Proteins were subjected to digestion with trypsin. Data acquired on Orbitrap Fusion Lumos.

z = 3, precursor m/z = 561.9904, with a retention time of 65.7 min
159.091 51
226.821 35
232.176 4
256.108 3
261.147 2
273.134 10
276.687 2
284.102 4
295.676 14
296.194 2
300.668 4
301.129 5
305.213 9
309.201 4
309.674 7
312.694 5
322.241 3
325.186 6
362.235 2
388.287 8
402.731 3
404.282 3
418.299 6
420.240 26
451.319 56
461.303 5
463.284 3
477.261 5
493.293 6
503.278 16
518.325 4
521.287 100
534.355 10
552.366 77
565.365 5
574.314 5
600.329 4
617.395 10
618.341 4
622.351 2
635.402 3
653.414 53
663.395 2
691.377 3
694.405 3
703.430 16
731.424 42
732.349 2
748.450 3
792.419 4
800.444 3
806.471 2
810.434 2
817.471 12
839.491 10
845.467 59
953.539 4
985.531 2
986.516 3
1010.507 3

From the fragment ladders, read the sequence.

A precursor at m/z 561.9904 with charge 3+ means a neutral mass of 1682.949 Da.

y series, C-terminal end first, starting from the mass of water plus a proton (19.018):
y1 451.319: +432.301 = K(+304.21)
y2 552.366: +101.047 = T
y3 653.414: +101.048 = T
y4 839.491: +186.077 = W
y5 953.539: +114.048 = N
From the end of the y ladder to the whole peptide (MH+): 730.42 = residues not identified by this step

For the b series, read from the N-terminus and start from a proton (1.007):
b1 420.240: +419.233 = D with the terminal +304.21
b2 521.287: +101.047 = T
b3 618.341: +97.054 = P
b4 731.424: +113.083 = L/I
b5 845.467: +114.043 = N

Match: (tmtpro)-DTPINWTTK(tmtpro), calculated mass 1682.949 Da. The mass differences alone cannot distinguish L from I.

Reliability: 99%
Ions assigned: immonium W (159.091), NW-CO internal (273.134), y2 2+ (276.687), NW internal (301.129), cleaved tag (305.213), PIN internal (325.186), b1 (420.240), y1 (451.319), a2 (493.293), b2-H2O (503.278), b2 (521.287), y2-H2O (534.355), y2 (552.366), b3-H2O (600.329), b3 (618.341), y3-H2O (635.402), y3 (653.414), a4 (703.430), b4 (731.424), a5 (817.471), y4 (839.491), b5 (845.467), y5 (953.539)